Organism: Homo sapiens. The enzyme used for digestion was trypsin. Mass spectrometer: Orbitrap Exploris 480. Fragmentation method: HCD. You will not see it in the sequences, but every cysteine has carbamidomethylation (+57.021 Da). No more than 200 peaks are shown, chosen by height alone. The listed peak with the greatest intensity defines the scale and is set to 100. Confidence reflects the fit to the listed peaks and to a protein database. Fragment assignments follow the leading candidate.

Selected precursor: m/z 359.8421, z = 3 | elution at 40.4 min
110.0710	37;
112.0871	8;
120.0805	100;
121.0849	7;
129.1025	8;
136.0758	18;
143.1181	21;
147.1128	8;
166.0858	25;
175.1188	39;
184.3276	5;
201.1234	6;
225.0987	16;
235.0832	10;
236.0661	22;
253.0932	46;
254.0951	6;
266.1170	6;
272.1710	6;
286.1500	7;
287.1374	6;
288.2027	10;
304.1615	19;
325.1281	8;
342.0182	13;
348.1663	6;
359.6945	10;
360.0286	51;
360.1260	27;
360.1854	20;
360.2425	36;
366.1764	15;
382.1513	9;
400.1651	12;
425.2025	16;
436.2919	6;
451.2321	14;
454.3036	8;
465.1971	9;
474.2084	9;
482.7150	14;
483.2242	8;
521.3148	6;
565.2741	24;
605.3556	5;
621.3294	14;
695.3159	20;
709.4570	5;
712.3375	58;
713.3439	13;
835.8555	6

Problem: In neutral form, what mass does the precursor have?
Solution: Computed: 1076.504 Da. Method: (m/z − 1.00728) × 3.

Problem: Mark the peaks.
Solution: 175.1188 [y1] | 304.1615 [y2] | 451.2321 [y3] | 565.2741 [y4] | 712.3375 [y5] | 425.2025 [y6^2] | 482.7150 [y7^2] | 366.1764 [b3] | 286.1500 [y2-H2O] | 287.1374 [y2-NH3] | 695.3159 [y5-NH3] | 474.2084 [y7-NH3^2] | 348.1663 [b3-H2O] | 201.1234 [a2] | 225.0987 [int DH-CO] | 253.0932 [int DH] | 110.0710 [imm(H)] | 112.0871 [imm(R-NH3)] | 120.0805 [imm(F)] | 121.0849 [imm(F) 13C] | 254.0951 [int DH 13C] | 713.3439 [y5 13C]

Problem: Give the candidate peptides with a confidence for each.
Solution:
* LDHFNFER	99%

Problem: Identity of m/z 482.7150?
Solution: The m/z 482.7150 peak is y7^2, meaning the last 7 residues (DHFNFER), charge 2+.

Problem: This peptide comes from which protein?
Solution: Dipeptidyl peptidase 2 (DPP7, Q9UHL4), residues 40 to 47.

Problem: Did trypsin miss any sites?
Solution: Count: 0.